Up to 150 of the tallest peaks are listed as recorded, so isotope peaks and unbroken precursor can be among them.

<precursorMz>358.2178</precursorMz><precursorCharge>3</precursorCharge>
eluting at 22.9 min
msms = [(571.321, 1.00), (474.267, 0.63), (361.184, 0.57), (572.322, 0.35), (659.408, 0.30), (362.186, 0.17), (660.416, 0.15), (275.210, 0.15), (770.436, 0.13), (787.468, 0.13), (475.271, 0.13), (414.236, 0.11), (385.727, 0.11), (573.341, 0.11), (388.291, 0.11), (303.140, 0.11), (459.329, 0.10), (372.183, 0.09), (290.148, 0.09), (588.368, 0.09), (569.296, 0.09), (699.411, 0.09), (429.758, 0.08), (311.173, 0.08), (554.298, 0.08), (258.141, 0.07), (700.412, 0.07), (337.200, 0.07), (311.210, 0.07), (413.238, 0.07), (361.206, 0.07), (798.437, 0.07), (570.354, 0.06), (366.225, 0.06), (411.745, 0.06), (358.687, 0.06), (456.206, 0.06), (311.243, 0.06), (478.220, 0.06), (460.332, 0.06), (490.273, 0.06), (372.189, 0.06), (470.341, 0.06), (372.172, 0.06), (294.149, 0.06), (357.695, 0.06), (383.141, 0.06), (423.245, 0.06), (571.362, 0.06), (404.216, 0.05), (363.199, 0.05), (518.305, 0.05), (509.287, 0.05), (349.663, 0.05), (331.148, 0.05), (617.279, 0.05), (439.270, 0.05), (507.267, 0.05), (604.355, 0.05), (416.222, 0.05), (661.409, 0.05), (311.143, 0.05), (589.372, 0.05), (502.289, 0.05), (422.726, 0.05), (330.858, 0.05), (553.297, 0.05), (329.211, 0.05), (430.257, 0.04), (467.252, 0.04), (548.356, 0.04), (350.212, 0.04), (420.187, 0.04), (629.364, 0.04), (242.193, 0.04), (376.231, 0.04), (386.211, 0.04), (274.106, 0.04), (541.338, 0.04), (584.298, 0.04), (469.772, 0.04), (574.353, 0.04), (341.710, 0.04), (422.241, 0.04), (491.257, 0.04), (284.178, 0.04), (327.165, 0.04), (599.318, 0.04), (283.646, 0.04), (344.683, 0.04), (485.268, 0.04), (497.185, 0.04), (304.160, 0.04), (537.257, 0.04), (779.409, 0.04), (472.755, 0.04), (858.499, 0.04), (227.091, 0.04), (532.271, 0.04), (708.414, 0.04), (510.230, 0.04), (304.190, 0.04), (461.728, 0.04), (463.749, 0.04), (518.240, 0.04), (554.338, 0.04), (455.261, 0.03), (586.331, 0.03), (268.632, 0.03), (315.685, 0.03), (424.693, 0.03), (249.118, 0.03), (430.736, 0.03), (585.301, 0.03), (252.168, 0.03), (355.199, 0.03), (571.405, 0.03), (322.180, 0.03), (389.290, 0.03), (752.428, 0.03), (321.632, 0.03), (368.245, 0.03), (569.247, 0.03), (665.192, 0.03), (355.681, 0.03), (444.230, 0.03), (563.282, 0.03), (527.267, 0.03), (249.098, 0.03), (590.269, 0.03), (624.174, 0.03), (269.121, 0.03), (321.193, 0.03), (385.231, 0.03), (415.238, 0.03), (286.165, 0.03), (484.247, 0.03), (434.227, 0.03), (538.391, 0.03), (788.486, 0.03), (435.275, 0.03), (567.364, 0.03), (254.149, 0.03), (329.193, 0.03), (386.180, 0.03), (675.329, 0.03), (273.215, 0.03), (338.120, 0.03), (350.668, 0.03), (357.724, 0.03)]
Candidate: TIAQAEALKK - 99%
PTMs: none
Calculated monoisotopic mass: 1071.6288 Da
Matched intensity: 19%
Bonds covered: 7 of 9
Protein match: Adenylate kinase (adk, A0A642PKV4)
Location: 90-99
Organism: Phocaeicola dorei
Peaks accounted for:
y2: 275.210
y7-H2O²⁺: 385.231
y7-NH3²⁺: 385.727
y3: 388.291
y3 M+1: 389.290
b4: 414.236
b4 M+1: 415.238
y8²⁺: 429.758
y8²⁺ M+1: 430.257
b9-NH3²⁺: 455.261
y4: 459.329
y4 M+1: 460.332
b5-H2O: 467.252
b5: 485.268
y5-H2O: 570.354
y5: 588.368
y5 M+1: 589.372
y6: 659.408
y6 M+1: 660.416
y7-NH3: 770.436
y7: 787.468
b8: 798.437
y8: 858.499

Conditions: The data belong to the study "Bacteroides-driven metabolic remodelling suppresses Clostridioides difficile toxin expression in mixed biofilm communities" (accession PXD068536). The analysed material came from Phocaeicola dorei CL02T00C15. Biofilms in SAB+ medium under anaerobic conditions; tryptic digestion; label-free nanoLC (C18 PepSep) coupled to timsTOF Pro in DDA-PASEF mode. The protease here was trypsin. Acquisition instrument: timsTOF Pro.